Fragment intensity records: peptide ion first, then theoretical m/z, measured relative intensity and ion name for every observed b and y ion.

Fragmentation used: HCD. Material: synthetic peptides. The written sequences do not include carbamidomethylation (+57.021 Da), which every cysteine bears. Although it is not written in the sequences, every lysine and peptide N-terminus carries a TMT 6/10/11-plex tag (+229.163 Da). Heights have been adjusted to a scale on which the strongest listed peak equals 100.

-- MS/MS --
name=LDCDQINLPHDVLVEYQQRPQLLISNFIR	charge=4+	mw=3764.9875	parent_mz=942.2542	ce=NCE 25
m/e          rel. int.    ion
825.411      33           b_12++
855.803      67           y_21+++
931.488      67           b_14++
1201.608     67           b_8
1283.200     100          y_21++

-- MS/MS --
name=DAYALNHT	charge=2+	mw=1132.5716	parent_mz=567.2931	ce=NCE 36
m/e          rel. int.    ion
257.124      18           y_2
345.197      11           b_1
371.167      3            y_3
416.234      17           b_2
507.764      4            b_7++
579.298      48           b_3
650.335      100          b_4
763.419      64           b_5
877.462      67           b_6

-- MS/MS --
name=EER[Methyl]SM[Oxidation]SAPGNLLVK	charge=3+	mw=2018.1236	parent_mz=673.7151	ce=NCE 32
m/e          rel. int.    ion
329.690      8            b_3++
359.213      31           b_1
373.206      4            b_4++
376.276      71           y_1
446.723      6            b_5++
475.344      100          y_2
485.318      44           y_7++
488.255      6            b_2
490.239      12           b_6++
525.758      32           b_7++
588.428      73           y_3
659.817      56           b_10++
701.512      17           y_4
716.359      61           b_11++
772.901      36           b_12++
815.555      5            y_5
822.435      15           b_13++
830.966      6            y_13++
872.577      10           y_6
969.629      36           y_7
1050.509     15           b_7

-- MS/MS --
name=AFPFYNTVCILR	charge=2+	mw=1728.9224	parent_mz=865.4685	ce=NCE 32
m/e          rel. int.    ion
175.119      21           y_1
288.203      3            y_2
301.207      71           b_1
401.287      2            y_3
448.276      76           b_2
545.328      1            b_3
561.318      5            y_4
641.834      5            y_10++
660.386      4            y_5
692.397      11           b_4
715.368      5            y_11++
761.434      6            y_6
855.460      11           b_5
875.477      12           y_7
969.503      7            b_6
1038.540     12           y_8
1070.551     8            b_7
1169.619     8            b_8
1185.609     9            y_9
1282.661     100          y_10
1329.650     7            b_9
1429.730     29           y_11
1442.734     5            b_10
1555.818     8            b_11

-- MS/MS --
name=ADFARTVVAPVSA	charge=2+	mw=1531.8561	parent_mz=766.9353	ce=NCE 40
m/e          rel. int.    ion
177.087      41           y_2
276.155      7            y_3
301.207      30           b_1
373.208      37           y_4
416.234      100          b_2
444.245      13           y_5
446.248      40           b_6++
495.782      73           b_7++
545.316      82           b_8++
559.322      4            y_11++
563.303      31           b_3
580.835      77           b_9++
629.361      66           b_10++
634.340      26           b_4
678.896      20           b_11++
722.411      7            b_12++
790.441      7            b_5
891.489      6            b_6
899.531      3            y_9
970.568      4            y_10
990.557      16           b_7
1089.625     18           b_8
1117.636     31           y_11
1160.662     19           b_9
1232.663     10           y_12